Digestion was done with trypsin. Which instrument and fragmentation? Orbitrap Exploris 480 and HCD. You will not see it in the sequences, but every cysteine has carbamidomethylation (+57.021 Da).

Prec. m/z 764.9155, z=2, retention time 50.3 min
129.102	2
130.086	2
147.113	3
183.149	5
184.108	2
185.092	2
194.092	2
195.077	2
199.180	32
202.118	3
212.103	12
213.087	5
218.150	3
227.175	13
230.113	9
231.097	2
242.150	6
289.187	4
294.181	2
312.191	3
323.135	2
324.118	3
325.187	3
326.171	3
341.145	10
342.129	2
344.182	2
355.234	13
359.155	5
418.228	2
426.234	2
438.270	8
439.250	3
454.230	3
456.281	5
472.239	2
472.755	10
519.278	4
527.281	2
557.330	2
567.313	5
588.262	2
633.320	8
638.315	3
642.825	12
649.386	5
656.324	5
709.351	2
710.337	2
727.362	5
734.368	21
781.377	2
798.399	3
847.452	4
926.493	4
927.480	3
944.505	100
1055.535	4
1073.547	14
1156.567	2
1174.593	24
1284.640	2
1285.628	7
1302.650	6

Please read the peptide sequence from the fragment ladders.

Precursor m/z 764.9155 at 2+ works out to 1527.816 Da neutral mass.

Series: y; read from: C-terminus; start: water plus a proton (19.018):
y1 147.113: +128.095 = K
y2 218.150: +71.037 = A
y3 289.187: +71.037 = A
y4 418.228: +129.041 = E
y5 519.278: +101.050 = T
y6 633.320: +114.042 = N
y7 734.368: +101.048 = T
y8 847.452: +113.084 = L/I
y9 944.505: +97.053 = P
y10 1073.547: +129.042 = E
y11 1174.593: +101.046 = T
y12 1302.650: +128.057 = Q
Gap from the last y ion to MH+: 226.17 = maybe L/I + L/I

Reading from the N-terminal end, the b series starts at a proton (1.007):
b2 227.175: +226.168 = maybe L/I + L/I
b3 355.234: +128.059 = Q
b4 456.281: +101.047 = T

Partial sequence: [226.168]QTEPLTNTEAAK. L is written for L/I.

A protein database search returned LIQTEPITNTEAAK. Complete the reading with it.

226.168 = LI (calculated 226.168)
Peptide mass: 1527.814 Da (calculated).

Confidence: 99%
Fragment assignments:
147.113  y1 +K
218.150  y2 +A
289.187  y3 +A
418.228  y4 +E
519.278  y5 +T
633.320  y6 +N
734.368  y7 +T
847.452  y8 +I
944.505  y9 +P
472.755  y9 2+
1073.547  y10 +E
1174.593  y11 +T
1302.650  y12 +Q
227.175  b2 +LI
355.234  b3 +Q
456.281  b4 +T
129.102  y1-H2O
130.086  y1-NH3
926.493  y9-H2O
927.480  y9-NH3
1055.535  y10-H2O
1284.640  y12-H2O
1285.628  y12-NH3
642.825  y12-H2O 2+
438.270  b4-H2O
439.250  b4-NH3
567.313  b5-H2O
199.180  a2
202.118  int QT-CO
212.103  int QT-H2O
213.087  int TE-H2O
230.113  int QT
231.097  int TE
242.150  int IQ
294.181  int PIT-H2O
312.191  int PIT
341.145  int QTE-H2O
359.155  int QTE
426.234  int PITN
472.239  int IQTE
527.281  int PITNT
656.324  int PITNTE